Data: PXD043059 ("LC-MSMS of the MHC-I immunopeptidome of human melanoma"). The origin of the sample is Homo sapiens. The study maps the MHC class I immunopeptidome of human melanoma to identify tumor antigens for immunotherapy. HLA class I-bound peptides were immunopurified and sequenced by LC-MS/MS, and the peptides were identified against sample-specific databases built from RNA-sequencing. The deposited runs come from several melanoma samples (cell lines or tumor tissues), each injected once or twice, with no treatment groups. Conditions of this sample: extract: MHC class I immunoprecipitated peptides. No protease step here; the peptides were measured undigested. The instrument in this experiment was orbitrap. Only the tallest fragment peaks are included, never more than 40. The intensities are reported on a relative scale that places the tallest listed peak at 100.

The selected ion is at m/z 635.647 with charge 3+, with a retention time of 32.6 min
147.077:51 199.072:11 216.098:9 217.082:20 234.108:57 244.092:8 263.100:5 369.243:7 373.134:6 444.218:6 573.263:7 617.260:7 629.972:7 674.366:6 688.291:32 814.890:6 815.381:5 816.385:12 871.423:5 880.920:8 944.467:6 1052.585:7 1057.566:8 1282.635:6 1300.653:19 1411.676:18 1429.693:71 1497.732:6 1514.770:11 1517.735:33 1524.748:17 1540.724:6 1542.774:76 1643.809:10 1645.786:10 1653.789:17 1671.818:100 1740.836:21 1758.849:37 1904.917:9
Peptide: RTGEEDKKINEELESQ
Confidence: 99%
Runners-up: none
Mods: none | Elemental formula: C77H129N23O33 | Intensity explained: 77% | Cleavages seen: 10 of 15 | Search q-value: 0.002 | Source protein: Small acidic protein (SMAP, O00193) | Protein positions: 68-83 | Protein's organism: Homo sapiens
Ion assignments: y1 147.077, y2-H2O 216.098, y2-NH3 217.082, y2 234.108, int. NE 244.092, int. NEE 373.134, b4 444.218, b5 573.263, prec-NH3^3 629.972, b6 688.291, y14-H2O^2 815.381, b7 816.385, b15-NH3^2 871.423, b9 1057.566, b11-H2O 1282.635, b11 1300.653, b12-H2O 1411.676, b12 1429.693, b13 1542.774, b14 1671.818, b15-H2O 1740.836, b15 1758.849, prec 1904.917